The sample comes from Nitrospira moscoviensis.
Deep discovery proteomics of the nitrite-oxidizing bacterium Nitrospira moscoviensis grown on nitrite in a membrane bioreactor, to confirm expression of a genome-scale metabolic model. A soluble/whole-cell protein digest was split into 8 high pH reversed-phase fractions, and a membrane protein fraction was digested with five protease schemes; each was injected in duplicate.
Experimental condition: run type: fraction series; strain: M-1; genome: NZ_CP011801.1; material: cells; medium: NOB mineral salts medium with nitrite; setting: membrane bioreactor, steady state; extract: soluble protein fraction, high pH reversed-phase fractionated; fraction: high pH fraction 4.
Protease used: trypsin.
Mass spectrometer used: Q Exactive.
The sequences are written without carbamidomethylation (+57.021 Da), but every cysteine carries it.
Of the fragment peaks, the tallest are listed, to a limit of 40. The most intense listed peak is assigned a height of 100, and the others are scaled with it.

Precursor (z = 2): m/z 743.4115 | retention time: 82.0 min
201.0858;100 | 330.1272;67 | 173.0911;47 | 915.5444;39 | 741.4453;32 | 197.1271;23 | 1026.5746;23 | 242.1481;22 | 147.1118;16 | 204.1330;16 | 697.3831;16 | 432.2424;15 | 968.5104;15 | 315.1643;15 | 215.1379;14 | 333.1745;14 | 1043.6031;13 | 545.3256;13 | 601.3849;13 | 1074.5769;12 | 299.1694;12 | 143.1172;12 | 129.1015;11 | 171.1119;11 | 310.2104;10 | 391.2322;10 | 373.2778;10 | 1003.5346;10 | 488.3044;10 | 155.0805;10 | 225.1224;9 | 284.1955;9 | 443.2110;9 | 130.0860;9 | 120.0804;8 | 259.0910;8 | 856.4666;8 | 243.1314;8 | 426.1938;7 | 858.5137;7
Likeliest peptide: AEEIQGGTVLDLLK
Certainty: fairly confident, 90%
Modifications: none; Molecular formula: C65H112N16O23; Calculated monoisotopic mass: 1484.8086 Da; Intensity explained: 64%; Cleavages seen: 8 of 13; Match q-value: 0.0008; Organism: Nitrospira moscoviensis; Order not shown by the fragments: A1-E2, G6-V9
Peak labels: 201.0858 (b2), 330.1272 (b3), 173.0911 (a2), 915.5444 (y9), 1026.5746 (y10-NH3), 242.1481 (IQ internal), 147.1118 (y1), 315.1643 (GGTV internal), 215.1379 (EI-CO internal), 1043.6031 (y10), 601.3849 (y5), 299.1694 (IQG internal), 129.1015 (y1-H2O), 373.2778 (y3), 488.3044 (y4), 225.1224 (EI-H2O internal), 443.2110 (b4), 130.0860 (y1-NH3), 259.0910 (EE internal), 243.1314 (EI internal)
Probably mixed in: LGIQAFDPVLVEGK (2+, m/z 743.42): 171.1119 (b2), 204.1330 (y2), 284.1955 (b3), 333.1745 (y3), 432.2424 (y4), 545.3256 (y5), 741.4453 (y7), 856.4666 (y8), 1003.5346 (y9), 1074.5769 (y10)